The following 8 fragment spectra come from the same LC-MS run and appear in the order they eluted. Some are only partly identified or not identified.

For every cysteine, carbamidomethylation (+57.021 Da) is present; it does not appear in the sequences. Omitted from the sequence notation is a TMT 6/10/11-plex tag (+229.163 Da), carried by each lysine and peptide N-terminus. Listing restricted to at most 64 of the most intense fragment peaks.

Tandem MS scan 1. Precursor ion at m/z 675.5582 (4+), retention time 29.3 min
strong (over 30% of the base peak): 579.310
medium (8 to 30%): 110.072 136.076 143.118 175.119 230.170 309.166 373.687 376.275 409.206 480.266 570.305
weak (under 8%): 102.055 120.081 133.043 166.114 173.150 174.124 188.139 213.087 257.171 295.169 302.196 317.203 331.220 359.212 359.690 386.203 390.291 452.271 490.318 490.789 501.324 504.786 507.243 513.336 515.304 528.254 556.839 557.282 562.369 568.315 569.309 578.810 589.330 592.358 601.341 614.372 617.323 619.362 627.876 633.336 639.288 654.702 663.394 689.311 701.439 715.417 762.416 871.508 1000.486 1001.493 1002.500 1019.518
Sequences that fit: {"SYHEAYEPDYGGGYSPSYDRR as its M+1 isotope": "80%"}
Fragment assignments: {"102.055": "Imm-E", "110.072": "Imm-H", "136.076": "Imm-Y", "166.114": "y2^2", "175.119": "y1", "230.170": "whole tag", "309.166": "b3^2", "317.203": "b1", "331.220": "y2", "373.687": "b4^2", "409.206": "b5^2", "452.271": "a2", "480.266": "b2", "589.330": "a3", "617.323": "b3", "689.311": "y12^2"}

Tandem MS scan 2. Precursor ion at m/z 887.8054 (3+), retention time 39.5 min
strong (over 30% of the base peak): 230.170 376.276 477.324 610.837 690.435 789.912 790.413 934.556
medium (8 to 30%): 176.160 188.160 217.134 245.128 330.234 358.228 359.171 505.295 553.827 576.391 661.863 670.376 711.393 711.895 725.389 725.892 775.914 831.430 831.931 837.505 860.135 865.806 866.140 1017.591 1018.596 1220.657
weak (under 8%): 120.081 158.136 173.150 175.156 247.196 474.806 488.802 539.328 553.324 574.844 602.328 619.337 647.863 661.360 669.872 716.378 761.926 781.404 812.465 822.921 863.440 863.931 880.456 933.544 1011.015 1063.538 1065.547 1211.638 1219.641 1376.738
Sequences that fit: {"QFNKEDTQEM[Oxidation]PFNVTK as its M+2 isotope": "99%"}
Elemental formula: C109[13C]12H190N25[15N]3O36S; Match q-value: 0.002; Source protein: NK13 (Serpinb6b, O08804); Residues whose order the peaks leave open: none
Fragment assignments: {"120.081": "Imm-F", "217.134": "int. PF-28", "230.170": "whole tag", "245.128": "int. PF", "330.234": "a1", "358.228": "b1", "359.171": "int. PFN", "376.276": "y1", "477.324": "y2", "488.802": "b4^2", "505.295": "b2", "553.324": "b5^2", "553.827": "b5^2 iso1", "576.391": "y3", "602.328": "b6-17^2", "610.837": "b6^2", "619.337": "b3", "661.360": "b7^2", "661.863": "b7^2 iso1", "690.435": "y4", "716.378": "b8-18^2", "725.389": "b8^2", "725.892": "b8^2 iso1", "781.404": "b9-17^2", "789.912": "b9^2", "790.413": "b9^2 iso1", "837.505": "y5", "865.806": "precursor-64^3", "866.140": "precursor-64^3 iso1", "934.556": "y6", "1017.591": "y7-64", "1018.596": "y7-64 iso1", "1220.657": "b6"}

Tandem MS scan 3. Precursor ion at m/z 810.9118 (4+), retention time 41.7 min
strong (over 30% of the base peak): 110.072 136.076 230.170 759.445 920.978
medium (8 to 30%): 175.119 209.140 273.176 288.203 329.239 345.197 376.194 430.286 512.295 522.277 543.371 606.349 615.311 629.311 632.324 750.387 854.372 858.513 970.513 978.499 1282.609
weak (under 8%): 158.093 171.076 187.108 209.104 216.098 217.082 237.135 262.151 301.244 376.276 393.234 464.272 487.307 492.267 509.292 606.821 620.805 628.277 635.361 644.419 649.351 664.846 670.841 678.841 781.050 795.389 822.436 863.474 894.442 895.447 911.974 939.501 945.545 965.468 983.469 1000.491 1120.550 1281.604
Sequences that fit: {"DFRYSTYHVPTKEETSTSYAELR as its M+2 isotope": "55%"}
Fragment assignments: {"110.072": "Imm-H", "136.076": "Imm-Y", "158.093": "y1-17", "175.119": "y1", "230.170": "whole tag", "288.203": "y2", "345.197": "b1", "464.272": "a2", "492.267": "b2", "911.974": "y14-18^2", "920.978": "y14^2", "970.513": "y15^2", "1282.609": "b8-17"}

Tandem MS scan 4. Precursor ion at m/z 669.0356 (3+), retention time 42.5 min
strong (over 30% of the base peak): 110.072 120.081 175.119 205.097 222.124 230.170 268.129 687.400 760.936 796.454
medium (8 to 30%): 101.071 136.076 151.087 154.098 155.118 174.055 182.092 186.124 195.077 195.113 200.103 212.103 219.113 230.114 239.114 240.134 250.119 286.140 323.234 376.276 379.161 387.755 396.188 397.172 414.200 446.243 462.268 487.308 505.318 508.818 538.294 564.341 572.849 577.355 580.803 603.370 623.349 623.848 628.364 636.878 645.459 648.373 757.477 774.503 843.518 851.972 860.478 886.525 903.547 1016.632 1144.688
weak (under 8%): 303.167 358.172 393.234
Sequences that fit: {"EDQEQLQEEIKR as its M+2 isotope": "85%", "EDQEQQLEEIKR as its M+2 isotope": "10%"}
Elemental formula: C79[13C]8H145N21[15N]2O30; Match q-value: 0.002; Source protein: A-kinase anchor protein 9 (Akap9, Q70FJ1); Residues whose order the peaks leave open: E1-E4, L6-Q7, I10-K11
Fragment assignments (first sequence): {"101.071": "Imm-Q", "175.119": "y1", "230.170": "whole tag", "323.234": "y3^2", "387.755": "y4^2", "446.243": "a2", "564.341": "y7-17^2", "572.849": "y7^2", "628.364": "y8-17^2", "636.878": "y8^2", "645.459": "y3", "757.477": "y4-17", "774.503": "y4", "886.525": "y5-17", "903.547": "y5", "1144.688": "y7"}

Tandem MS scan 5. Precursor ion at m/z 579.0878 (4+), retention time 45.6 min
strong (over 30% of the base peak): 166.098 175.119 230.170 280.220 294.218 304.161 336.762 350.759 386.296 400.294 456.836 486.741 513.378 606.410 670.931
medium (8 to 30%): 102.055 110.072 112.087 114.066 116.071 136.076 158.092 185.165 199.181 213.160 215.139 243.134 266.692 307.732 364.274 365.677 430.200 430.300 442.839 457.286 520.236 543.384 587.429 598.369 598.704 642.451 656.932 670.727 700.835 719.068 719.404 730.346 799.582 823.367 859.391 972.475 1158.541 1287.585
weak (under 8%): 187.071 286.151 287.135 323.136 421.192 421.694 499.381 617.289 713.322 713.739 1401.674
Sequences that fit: no confident match

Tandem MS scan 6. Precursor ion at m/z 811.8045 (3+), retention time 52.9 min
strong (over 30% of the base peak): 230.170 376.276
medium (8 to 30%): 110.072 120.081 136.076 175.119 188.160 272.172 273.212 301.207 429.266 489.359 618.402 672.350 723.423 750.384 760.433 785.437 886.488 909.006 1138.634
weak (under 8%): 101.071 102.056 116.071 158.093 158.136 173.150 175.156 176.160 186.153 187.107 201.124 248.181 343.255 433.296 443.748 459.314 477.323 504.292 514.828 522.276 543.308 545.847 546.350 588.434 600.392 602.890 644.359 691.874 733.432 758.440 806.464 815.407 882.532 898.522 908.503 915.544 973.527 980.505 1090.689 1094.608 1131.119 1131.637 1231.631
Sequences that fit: {"AQNELIW[Dioxidation]NIKDELK": "85%"}
Elemental formula: C101[13C]12H184N23[15N]3O32; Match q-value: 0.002; Source protein: Poly [ADP-ribose] polymerase 1 (Parp1, P11103); Residues whose order the peaks leave open: W7-I9
Fragment assignments: {"101.071": "Imm-Q", "102.056": "Imm-E", "230.170": "whole tag", "273.212": "a1", "301.207": "b1", "376.276": "y1", "429.266": "b2", "489.359": "y2", "543.308": "b3", "545.847": "y5^2", "546.350": "y5^2 iso1", "600.392": "y3-18", "618.402": "y3", "644.359": "a4", "672.350": "b4", "733.432": "y4", "785.437": "b5", "898.522": "b6", "908.503": "b11^2", "909.006": "b11^2 iso1", "1090.689": "y5"}

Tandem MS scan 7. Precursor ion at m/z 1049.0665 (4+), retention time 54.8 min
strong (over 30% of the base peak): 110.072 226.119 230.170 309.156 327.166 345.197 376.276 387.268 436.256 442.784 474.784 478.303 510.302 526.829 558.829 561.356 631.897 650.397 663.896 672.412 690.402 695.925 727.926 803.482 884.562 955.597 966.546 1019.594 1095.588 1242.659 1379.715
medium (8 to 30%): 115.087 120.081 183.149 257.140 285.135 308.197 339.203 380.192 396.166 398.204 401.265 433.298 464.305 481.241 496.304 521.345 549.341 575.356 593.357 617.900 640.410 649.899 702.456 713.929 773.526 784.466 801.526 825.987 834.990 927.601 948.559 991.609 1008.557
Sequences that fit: {"DKVM[Oxidation]APPLQITPQTATVAFDNVHFEYIEGQK as its M+2 isotope": "90%", "DKVM[Oxidation]APPLQITPQTATVAFDN[Deamidated]VHFEYIEGQK as its M+1 isotope": "5%"}
Elemental formula: C182[13C]12H303N42[15N]3O55S; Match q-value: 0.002; Source protein: Iron-sulfur clusters transporter ABCB7, mitochondrial (Abcb7, Q61102); Residues whose order the peaks leave open: P7-L8, P12-V22, G29-Q30
Fragment assignments (first sequence): {"110.072": "Imm-H", "120.081": "Imm-F", "226.119": "int. PQ", "230.170": "whole tag", "257.140": "int. HF-28", "285.135": "int. HF", "308.197": "int. PPL", "309.156": "int. TPQ-18", "327.166": "int. TPQ", "339.203": "int. PLQ", "345.197": "b1", "376.276": "y1", "398.204": "int. PQTA", "401.265": "b3^2", "436.256": "int. PPLQ", "474.784": "b4^2", "510.302": "b5^2", "549.341": "int. PPLQI", "558.829": "b6^2", "561.356": "y3", "663.896": "b8^2", "690.402": "y4", "702.456": "b2", "727.926": "b9^2", "773.526": "a3", "784.466": "b10^2", "801.526": "b3", "803.482": "y5", "825.987": "b11-18^2", "834.990": "b11^2", "884.562": "b4-64", "948.559": "b4", "955.597": "b5-64", "966.546": "y6", "1019.594": "b5", "1095.588": "y7", "1242.659": "y8", "1379.715": "y9"}

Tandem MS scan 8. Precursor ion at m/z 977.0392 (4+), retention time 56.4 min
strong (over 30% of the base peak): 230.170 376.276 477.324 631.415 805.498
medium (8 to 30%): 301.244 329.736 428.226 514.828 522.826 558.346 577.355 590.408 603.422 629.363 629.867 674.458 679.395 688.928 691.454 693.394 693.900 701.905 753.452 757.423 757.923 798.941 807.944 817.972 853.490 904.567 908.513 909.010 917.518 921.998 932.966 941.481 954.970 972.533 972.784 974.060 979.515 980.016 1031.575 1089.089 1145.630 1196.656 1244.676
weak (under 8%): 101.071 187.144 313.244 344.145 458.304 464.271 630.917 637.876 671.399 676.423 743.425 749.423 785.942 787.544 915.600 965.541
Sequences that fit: {"KALQEAHQQTLDDLQAEEDKVNTLTK with a sodium ion in place of a proton (+21.982 Da) (unlocalised)": "90%"}
Fragment assignments: {"101.071": "Imm-Q", "230.170": "whole tag", "329.736": "b2^2", "344.145": "int. LDD", "376.276": "y1", "477.324": "y2", "590.408": "y3", "629.867": "b7^2", "631.415": "y7^2", "688.928": "y8^2", "691.454": "y4", "693.900": "b8^2", "753.452": "y9^2", "757.923": "b9^2", "805.498": "y5", "817.972": "y10^2", "853.490": "y11^2", "904.567": "y6", "908.513": "y12-18^2", "909.010": "y12-17^2", "917.518": "y12^2", "965.541": "y13-17^2", "972.533": "precursor-18^4", "972.784": "precursor-17^4", "974.060": "y13^2", "980.016": "b13^2", "1031.575": "y14^2", "1089.089": "y15^2", "1145.630": "y16^2"}

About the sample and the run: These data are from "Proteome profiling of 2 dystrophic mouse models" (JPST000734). Organism(s): Mus musculus. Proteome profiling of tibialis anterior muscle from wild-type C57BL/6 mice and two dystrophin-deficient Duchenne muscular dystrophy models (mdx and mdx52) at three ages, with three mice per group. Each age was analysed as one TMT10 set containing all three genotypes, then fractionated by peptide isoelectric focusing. Experimental condition: strain: C57BL/6 background; material: tibialis anterior muscle; health: mixed: healthy and Duchenne muscular dystrophy models; multiplexed genotypes: wild type, mdx, mdx52 (3 mice each); fraction: IEF fraction 65. Proteolysis: trypsin. Instrument used: Q Exactive. Fragmentation used: HCD.